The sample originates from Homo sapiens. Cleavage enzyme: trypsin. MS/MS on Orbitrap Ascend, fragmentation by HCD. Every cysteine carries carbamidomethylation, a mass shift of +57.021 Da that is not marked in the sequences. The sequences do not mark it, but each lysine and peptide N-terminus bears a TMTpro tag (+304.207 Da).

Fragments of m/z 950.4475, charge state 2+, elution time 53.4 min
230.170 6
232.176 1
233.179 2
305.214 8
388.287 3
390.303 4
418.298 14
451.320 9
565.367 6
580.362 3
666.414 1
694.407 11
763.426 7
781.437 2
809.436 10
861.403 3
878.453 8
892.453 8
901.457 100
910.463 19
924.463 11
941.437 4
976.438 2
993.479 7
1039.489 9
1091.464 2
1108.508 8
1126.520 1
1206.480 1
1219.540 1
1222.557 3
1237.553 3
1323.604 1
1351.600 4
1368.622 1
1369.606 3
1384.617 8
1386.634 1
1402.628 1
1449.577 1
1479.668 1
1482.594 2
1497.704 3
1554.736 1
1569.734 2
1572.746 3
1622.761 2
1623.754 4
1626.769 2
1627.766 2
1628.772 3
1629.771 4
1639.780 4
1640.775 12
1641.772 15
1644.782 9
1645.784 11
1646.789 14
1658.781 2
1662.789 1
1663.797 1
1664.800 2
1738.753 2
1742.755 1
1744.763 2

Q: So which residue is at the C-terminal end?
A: Lysine (K)

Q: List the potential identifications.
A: LFEDDDS(+79.97)NEK
Posterior probability: 0.99

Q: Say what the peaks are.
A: intact tag = 305.214, a1 = 390.303, b1 = 418.298, y1 = 451.320, b2 = 565.367, y2 = 580.362, a3 = 666.414, b3 = 694.407, y4-H3PO4 = 763.426, a4 = 781.437, b4 = 809.436, y4 = 861.403, y5-H3PO4 = 878.453, p-H3PO4^2+ = 901.457, b5 = 924.463, p-H2O^2+ = 941.437, y5 = 976.438, y6-H3PO4 = 993.479, b6 = 1039.489, y6 = 1091.464, b7-H3PO4 = 1108.508, b7 = 1206.480, b8-H3PO4 = 1222.557, y8-H3PO4 = 1237.553, b9-H3PO4 = 1351.600, y9-H3PO4 = 1384.617, b9 = 1449.577, y9 = 1482.594